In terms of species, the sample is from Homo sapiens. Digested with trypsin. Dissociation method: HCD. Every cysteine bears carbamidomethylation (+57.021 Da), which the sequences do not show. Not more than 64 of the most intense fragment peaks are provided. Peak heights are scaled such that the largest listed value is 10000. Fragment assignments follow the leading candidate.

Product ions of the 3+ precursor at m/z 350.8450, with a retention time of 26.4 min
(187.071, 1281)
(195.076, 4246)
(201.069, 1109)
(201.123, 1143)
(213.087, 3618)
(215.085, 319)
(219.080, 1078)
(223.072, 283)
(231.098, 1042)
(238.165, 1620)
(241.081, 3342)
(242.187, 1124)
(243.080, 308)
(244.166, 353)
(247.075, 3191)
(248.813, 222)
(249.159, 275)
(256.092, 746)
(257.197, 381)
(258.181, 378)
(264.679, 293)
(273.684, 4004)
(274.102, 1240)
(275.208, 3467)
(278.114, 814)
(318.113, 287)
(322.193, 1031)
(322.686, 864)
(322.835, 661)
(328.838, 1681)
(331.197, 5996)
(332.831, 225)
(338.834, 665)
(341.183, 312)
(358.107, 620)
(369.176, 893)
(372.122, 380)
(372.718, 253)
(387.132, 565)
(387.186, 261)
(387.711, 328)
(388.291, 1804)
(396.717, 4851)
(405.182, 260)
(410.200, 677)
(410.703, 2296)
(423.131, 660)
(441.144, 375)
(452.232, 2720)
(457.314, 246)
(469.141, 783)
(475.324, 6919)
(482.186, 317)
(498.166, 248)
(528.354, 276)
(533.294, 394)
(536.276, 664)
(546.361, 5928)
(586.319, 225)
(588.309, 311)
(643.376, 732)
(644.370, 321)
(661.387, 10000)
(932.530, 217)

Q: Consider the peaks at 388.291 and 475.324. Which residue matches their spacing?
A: Measured gap 87.033 versus residue mass 87.032: a match to serine (S).

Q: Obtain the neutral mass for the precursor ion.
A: Taking the proton mass 1.00728 off the m/z and then multiplying by 3 gives 1049.513 Da.

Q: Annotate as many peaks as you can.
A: {"internal-DA": 187.07, "internal-SI": 201.12, "internal-MD-CO": 219.08, "a2+": 231.10, "y4++": 238.17, "b2-H2O+": 241.08, "internal-IK": 242.19, "internal-MD": 247.08, "internal-DAS-H2O": 256.09, "y2-H2O+": 257.20, "y2-NH3+": 258.18, "y5-H2O++": 264.68, "y5++": 273.68, "internal-DAS": 274.10, "y2+": 275.21, "internal-MDA": 318.11, "y6-H2O++": 322.19, "y6-NH3++": 322.69, "y6++": 331.20, "b3-H2O+": 372.12, "internal-DASI": 387.19, "y7-H2O++": 387.71, "y3+": 388.29, "y7++": 396.72, "y8-H2O++": 452.23, "y4-H2O+": 457.31, "y4+": 475.32, "y5-H2O+": 528.35, "y5+": 546.36, "y6-H2O+": 643.38, "y6+": 661.39}

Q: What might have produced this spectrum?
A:
- EEMDASIKK (prob. 0.99)

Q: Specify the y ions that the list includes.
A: y2, y3, y4, y5, y6 and y7.

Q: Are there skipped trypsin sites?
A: Yes: after K8 (1 in all).

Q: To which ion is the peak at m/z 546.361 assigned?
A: At m/z 546.361 the ion is y5+, which denotes the last 5 residues (ASIKK), charge 1+.

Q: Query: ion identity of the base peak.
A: At m/z 661.387: y6+, corresponding to the last 6 residues (DASIKK), charge 1+.